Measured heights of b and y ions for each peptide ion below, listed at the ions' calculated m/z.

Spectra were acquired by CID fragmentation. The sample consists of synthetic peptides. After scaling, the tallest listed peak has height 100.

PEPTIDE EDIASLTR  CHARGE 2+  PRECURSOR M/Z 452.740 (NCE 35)
-----
add_peak(175.119, 10) (y1)
add_peak(245.077, 8) (b2)
add_peak(274.164, 1) (y5(2+))
add_peak(276.167, 53) (y2)
add_peak(330.706, 11) (y6(2+))
add_peak(358.161, 7) (b3)
add_peak(388.219, 1) (y7(2+))
add_peak(389.251, 62) (y3)
add_peak(429.198, 8) (b4)
add_peak(476.283, 100) (y4)
add_peak(516.230, 3) (b5)
add_peak(547.320, 56) (y5)
add_peak(629.314, 2) (b6)
add_peak(660.404, 12) (y6)
add_peak(730.362, 1) (b7)
add_peak(775.431, 1) (y7)
-----

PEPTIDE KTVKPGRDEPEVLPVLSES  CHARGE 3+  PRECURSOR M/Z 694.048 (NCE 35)
-----
add_peak(229.160, 1) (b4(2+))
add_peak(235.092, 1) (y2)
add_peak(306.197, 1) (b6(2+))
add_peak(322.124, 4) (y3)
add_peak(329.218, 1) (b3)
add_peak(384.248, 1) (b7(2+))
add_peak(435.209, 4) (y4)
add_peak(441.761, 1) (b8(2+))
add_peak(457.313, 1) (b4)
add_peak(506.283, 3) (b9(2+))
add_peak(534.277, 1) (y5)
add_peak(554.366, 1) (b5)
add_peak(619.330, 1) (b11(2+))
add_peak(631.330, 10) (y6)
add_peak(668.865, 6) (b12(2+))
add_peak(725.407, 38) (b13(2+))
add_peak(735.378, 1) (y13(2+))
add_peak(744.414, 3) (y7)
add_peak(767.489, 1) (b7)
add_peak(773.933, 2) (b14(2+))
add_peak(812.415, 1) (y15(2+))
add_peak(823.467, 57) (b15(2+))
add_peak(843.482, 1) (y8)
add_peak(876.462, 1) (y16(2+))
add_peak(880.009, 100) (b16(2+))
add_peak(882.516, 2) (b8)
add_peak(923.525, 43) (b17(2+))
add_peak(925.997, 2) (y17(2+))
add_peak(972.525, 1) (y9)
add_peak(976.520, 10) (y18(2+))
add_peak(988.047, 6) (b18(2+))
add_peak(1011.558, 1) (b9)
add_peak(1069.578, 1) (y10)
add_peak(1108.611, 1) (b10)
add_peak(1198.620, 1) (y11)
add_peak(1336.722, 1) (b12)
add_peak(1449.806, 1) (b13)
add_peak(1623.822, 1) (y15)
-----

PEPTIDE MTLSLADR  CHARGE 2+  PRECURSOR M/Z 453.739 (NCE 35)
-----
add_peak(175.119, 4) (y1)
add_peak(233.095, 33) (b2)
add_peak(237.637, 1) (y4(2+))
add_peak(290.146, 6) (y2)
add_peak(337.695, 8) (y6(2+))
add_peak(346.180, 5) (b3)
add_peak(361.183, 34) (y3)
add_peak(388.219, 7) (y7(2+))
add_peak(433.212, 11) (b4)
add_peak(474.267, 21) (y4)
add_peak(546.296, 8) (b5)
add_peak(561.299, 59) (y5)
add_peak(617.333, 2) (b6)
add_peak(674.383, 100) (y6)
add_peak(732.360, 2) (b7)
add_peak(775.431, 23) (y7)
-----

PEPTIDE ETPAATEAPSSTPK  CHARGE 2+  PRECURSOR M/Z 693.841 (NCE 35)
-----
add_peak(231.098, 1) (b2)
add_peak(244.166, 1) (y2)
add_peak(328.150, 1) (b3)
add_peak(345.213, 1) (y3)
add_peak(399.187, 1) (b4)
add_peak(432.245, 1) (y4)
add_peak(459.232, 1) (y9(2+))
add_peak(470.225, 4) (b5)
add_peak(494.751, 1) (y10(2+))
add_peak(519.277, 1) (y5)
add_peak(530.269, 1) (y11(2+))
add_peak(571.272, 2) (b6)
add_peak(578.796, 100) (y12(2+))
add_peak(616.330, 14) (y6)
add_peak(629.320, 1) (y13(2+))
add_peak(687.367, 7) (y7)
add_peak(700.315, 1) (b7)
add_peak(771.352, 4) (b8)
add_peak(816.410, 11) (y8)
add_peak(868.405, 1) (b9)
add_peak(917.457, 19) (y9)
add_peak(955.437, 1) (b10)
add_peak(988.495, 6) (y10)
add_peak(1042.469, 1) (b11)
add_peak(1059.532, 1) (y11)
add_peak(1143.516, 1) (b12)
add_peak(1156.584, 3) (y12)
add_peak(1240.569, 1) (b13)
-----

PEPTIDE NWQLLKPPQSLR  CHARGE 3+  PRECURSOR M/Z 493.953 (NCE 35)
-----
add_peak(175.119, 1) (y1)
add_peak(188.121, 1) (y3(2+))
add_peak(252.150, 1) (y4(2+))
add_peak(288.203, 1) (y2)
add_peak(300.677, 1) (y5(2+))
add_peak(301.130, 30) (b2)
add_peak(349.203, 44) (y6(2+))
add_peak(375.235, 1) (y3)
add_peak(392.229, 6) (b6(2+))
add_peak(413.251, 29) (y7(2+))
add_peak(429.188, 18) (b3)
add_peak(440.756, 2) (b7(2+))
add_peak(469.793, 34) (y8(2+))
add_peak(489.282, 1) (b8(2+))
add_peak(503.294, 1) (y4)
add_peak(526.335, 57) (y9(2+))
add_peak(542.272, 14) (b4)
add_peak(553.311, 1) (b9(2+))
add_peak(590.364, 100) (y10(2+))
add_peak(596.827, 1) (b10(2+))
add_peak(600.346, 5) (y5)
add_peak(653.369, 1) (b11(2+))
add_peak(655.356, 18) (b5)
add_peak(683.404, 3) (y11(2+))
add_peak(697.399, 24) (y6)
add_peak(783.451, 6) (b6)
add_peak(825.494, 1) (y7)
add_peak(880.504, 1) (b7)
add_peak(938.578, 1) (y8)
add_peak(1051.662, 1) (y9)
add_peak(1105.615, 1) (b9)
-----

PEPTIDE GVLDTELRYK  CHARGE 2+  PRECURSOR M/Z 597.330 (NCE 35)
-----
add_peak(270.181, 6) (b3)
add_peak(310.176, 10) (y2)
add_peak(354.706, 1) (y5(2+))
add_peak(385.208, 9) (b4)
add_peak(405.229, 19) (y6(2+))
add_peak(442.745, 1) (b8(2+))
add_peak(462.743, 20) (y7(2+))
add_peak(466.277, 16) (y3)
add_peak(486.256, 4) (b5)
add_peak(519.285, 100) (y8(2+))
add_peak(524.277, 1) (b9(2+))
add_peak(568.819, 9) (y9(2+))
add_peak(579.361, 42) (y4)
add_peak(615.298, 5) (b6)
add_peak(708.404, 17) (y5)
add_peak(728.383, 3) (b7)
add_peak(809.452, 52) (y6)
add_peak(884.484, 18) (b8)
add_peak(924.479, 40) (y7)
add_peak(1037.563, 17) (y8)
add_peak(1047.547, 9) (b9)
-----

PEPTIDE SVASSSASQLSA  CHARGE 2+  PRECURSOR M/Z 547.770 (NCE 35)
-----
add_peak(177.087, 42) (y2)
add_peak(187.108, 15) (b2)
add_peak(258.145, 15) (b3)
add_peak(290.171, 36) (y3)
add_peak(345.177, 63) (b4)
add_peak(418.230, 34) (y4)
add_peak(432.209, 10) (b5)
add_peak(505.262, 58) (y5)
add_peak(519.241, 31) (b6)
add_peak(576.299, 21) (y6)
add_peak(590.278, 10) (b7)
add_peak(663.331, 33) (y7)
add_peak(677.310, 4) (b8)
add_peak(750.363, 32) (y8)
add_peak(805.369, 32) (b9)
add_peak(837.395, 22) (y9)
add_peak(918.453, 100) (b10)
-----

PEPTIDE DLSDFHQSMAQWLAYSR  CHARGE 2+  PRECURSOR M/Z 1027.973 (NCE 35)
-----
add_peak(316.150, 1) (b3)
add_peak(425.214, 13) (y3)
add_peak(431.177, 2) (b4)
add_peak(496.251, 28) (y4)
add_peak(531.221, 1) (b9(2+))
add_peak(563.279, 1) (y9(2+))
add_peak(566.740, 1) (b10(2+))
add_peak(578.246, 3) (b5)
add_peak(609.336, 21) (y5)
add_peak(670.824, 4) (y11(2+))
add_peak(715.305, 30) (b6)
add_peak(723.809, 2) (b12(2+))
add_peak(739.354, 43) (y12(2+))
add_peak(780.351, 4) (b13(2+))
add_peak(795.415, 43) (y6)
add_peak(812.888, 55) (y13(2+))
add_peak(815.870, 6) (b14(2+))
add_peak(843.363, 40) (b7)
add_peak(870.402, 7) (y14(2+))
add_peak(897.401, 2) (b15(2+))
add_peak(913.918, 36) (y15(2+))
add_peak(923.473, 27) (y7)
add_peak(930.395, 16) (b8)
add_peak(940.917, 1) (b16(2+))
add_peak(994.510, 50) (y8)
add_peak(1061.436, 15) (b9)
add_peak(1125.551, 27) (y9)
add_peak(1132.473, 19) (b10)
add_peak(1212.583, 100) (y10)
add_peak(1260.531, 24) (b11)
add_peak(1340.642, 71) (y11)
add_peak(1446.611, 16) (b12)
add_peak(1477.700, 25) (y12)
add_peak(1559.695, 22) (b13)
add_peak(1624.769, 2) (y13)
add_peak(1630.732, 15) (b14)
add_peak(1793.795, 9) (b15)
add_peak(1826.828, 1) (y15)
add_peak(1880.827, 4) (b16)
-----

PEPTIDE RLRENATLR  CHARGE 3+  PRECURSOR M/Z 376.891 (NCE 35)
-----
add_peak(175.119, 83) (y1)
add_peak(195.129, 1) (y3(2+))
add_peak(213.650, 22) (b3(2+))
add_peak(230.648, 2) (y4(2+))
add_peak(270.192, 25) (b2)
add_peak(278.172, 32) (b4(2+))
add_peak(288.203, 86) (y2)
add_peak(335.193, 29) (b5(2+))
add_peak(389.251, 59) (y3)
add_peak(421.236, 88) (b7(2+))
add_peak(426.294, 3) (b3)
add_peak(430.241, 20) (y7(2+))
add_peak(460.288, 46) (y4)
add_peak(477.778, 100) (b8(2+))
add_peak(486.783, 94) (y8(2+))
add_peak(555.336, 3) (b4)
add_peak(574.331, 25) (y5)
add_peak(669.379, 1) (b5)
add_peak(703.373, 8) (y6)
add_peak(841.464, 1) (b7)
-----

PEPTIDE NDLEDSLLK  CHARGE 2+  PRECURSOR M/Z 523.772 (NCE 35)
-----
add_peak(147.113, 1) (y1)
add_peak(230.077, 30) (b2)
add_peak(260.197, 5) (y2)
add_peak(288.174, 1) (y5(2+))
add_peak(343.161, 46) (b3)
add_peak(373.281, 2) (y3)
add_peak(409.237, 4) (y7(2+))
add_peak(460.313, 9) (y4)
add_peak(466.750, 4) (y8(2+))
add_peak(472.204, 16) (b4)
add_peak(575.340, 34) (y5)
add_peak(587.231, 4) (b5)
add_peak(674.263, 1) (b6)
add_peak(704.383, 100) (y6)
add_peak(787.347, 3) (b7)
add_peak(817.467, 96) (y7)
add_peak(900.431, 7) (b8)
add_peak(932.494, 5) (y8)
-----